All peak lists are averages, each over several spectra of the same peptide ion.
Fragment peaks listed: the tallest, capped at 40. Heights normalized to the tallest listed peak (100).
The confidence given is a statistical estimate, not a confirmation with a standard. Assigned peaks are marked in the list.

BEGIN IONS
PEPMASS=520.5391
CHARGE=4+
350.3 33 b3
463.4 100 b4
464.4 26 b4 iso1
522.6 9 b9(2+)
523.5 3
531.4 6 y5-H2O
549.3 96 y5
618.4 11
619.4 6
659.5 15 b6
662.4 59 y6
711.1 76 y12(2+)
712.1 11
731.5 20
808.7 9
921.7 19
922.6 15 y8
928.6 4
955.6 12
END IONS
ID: HVLLPVLDRNPYLSEGTR
Confidence: probable
Alternatives: none in contention
PTMs: none
Elemental formula: C93H151N27O27
Share of listed intensity explained: 82%
Stretches of unproven order: H1-L3, P5-V6, L7-R9, P11-Y12, S14-R18

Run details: The sample is from Zea mays. Ions fragmented via HCD. Fragment masses are of low resolution, good to about 0.5 m/z.